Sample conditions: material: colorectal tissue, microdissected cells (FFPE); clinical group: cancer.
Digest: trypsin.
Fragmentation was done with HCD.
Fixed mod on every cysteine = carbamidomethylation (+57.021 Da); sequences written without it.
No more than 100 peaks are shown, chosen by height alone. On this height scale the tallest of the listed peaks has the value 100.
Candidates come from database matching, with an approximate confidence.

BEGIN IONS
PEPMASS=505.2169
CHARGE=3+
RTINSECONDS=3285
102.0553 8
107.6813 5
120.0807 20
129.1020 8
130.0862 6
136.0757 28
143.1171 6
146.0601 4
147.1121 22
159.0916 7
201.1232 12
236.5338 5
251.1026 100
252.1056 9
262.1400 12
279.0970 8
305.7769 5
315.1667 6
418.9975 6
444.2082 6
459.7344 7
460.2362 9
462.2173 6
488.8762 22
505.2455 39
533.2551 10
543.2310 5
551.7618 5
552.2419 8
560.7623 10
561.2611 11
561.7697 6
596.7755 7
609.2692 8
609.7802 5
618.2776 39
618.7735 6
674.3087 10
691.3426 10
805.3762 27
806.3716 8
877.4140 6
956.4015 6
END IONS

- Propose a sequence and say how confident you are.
  * DYDSN(+0.98)LNASRDDK, 99%

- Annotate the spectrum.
  y1-H2O = 129.1020, y1-NH3 = 130.0862, imm. Y = 136.0757, y1 = 147.1121, a2 = 251.1026, a2 isotope = 252.1056, y2 = 262.1400, b2 = 279.0970, y8 2+ = 459.7344, y10-H2O 2+ = 551.7618, y10-NH3 2+ = 552.2419, y10 2+ = 560.7623, y10 2+ isotope = 561.2611, y11-H2O 2+ = 609.2692, y11 2+ = 618.2776, y11 2+ isotope = 618.7735, y6-NH3 = 674.3087, y6 = 691.3426, y7 = 805.3762

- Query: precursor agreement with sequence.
  By calculation the m/z is 505.2182, which means an error of -2.6 ppm.

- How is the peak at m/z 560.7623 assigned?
  For m/z 560.7623, the assignment is y10 2+: the last 10 residues (SNLNASRDDK), charge 2+.

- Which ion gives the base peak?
  m/z 251.1026 is labelled a2, which refers to the first 2 residues (DY), charge 1+, minus CO.

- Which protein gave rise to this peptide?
  Inositol 1,4,5-trisphosphate-gated calcium channel ITPR3 (ITPR3, Q14573), residues 814 to 826.